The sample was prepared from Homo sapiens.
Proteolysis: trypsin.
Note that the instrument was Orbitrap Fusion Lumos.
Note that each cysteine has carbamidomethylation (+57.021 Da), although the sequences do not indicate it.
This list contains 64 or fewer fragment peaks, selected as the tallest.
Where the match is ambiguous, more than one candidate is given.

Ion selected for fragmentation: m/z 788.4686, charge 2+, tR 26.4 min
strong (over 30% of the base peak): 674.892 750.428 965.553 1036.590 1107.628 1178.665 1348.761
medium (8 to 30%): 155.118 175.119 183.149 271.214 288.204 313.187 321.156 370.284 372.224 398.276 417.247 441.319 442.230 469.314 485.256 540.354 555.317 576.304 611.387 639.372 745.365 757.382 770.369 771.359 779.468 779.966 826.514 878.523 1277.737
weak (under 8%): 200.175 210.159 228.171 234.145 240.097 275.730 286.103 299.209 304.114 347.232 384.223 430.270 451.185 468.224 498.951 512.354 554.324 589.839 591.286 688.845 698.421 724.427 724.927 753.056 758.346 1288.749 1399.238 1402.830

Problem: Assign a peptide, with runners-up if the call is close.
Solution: KVAVAAASKPHVEIR (prob. 0.99)

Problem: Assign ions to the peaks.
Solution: y1 (175.119), y2 (288.204), y3 (417.247), y6 (750.428), y7 (878.523), y8 (965.553), y9 (1036.590), y10 (1107.628), y10^2 (554.324), y11 (1178.665), y11^2 (589.839), y12 (1277.737), y12^2 (639.372), y13 (1348.761), y13^2 (674.892), y14^2 (724.427), b2 (228.171), b3 (299.209), b4 (398.276), b5 (469.314), b6 (540.354), b7 (611.387), b8 (698.421), b9 (826.514), b13 (1288.749), b2-H2O (210.159), a2 (200.175), a3 (271.214), a4 (370.284), a5 (441.319), a6 (512.354), precursor-H2O^2 (779.468), precursor-NH3^2 (779.966), internal SKP (313.187), internal ASKP (384.223), y14^2 13C (724.927)

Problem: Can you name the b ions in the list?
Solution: b2, b3, b4, b5, b6, b7, b8, b9 and b13.

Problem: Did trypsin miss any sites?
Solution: Cleavage did not occur after K1; the total is 1.

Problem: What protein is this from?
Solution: Cellular retinoic acid-binding protein 1 (CRABP1, P29762), residues 31 to 45.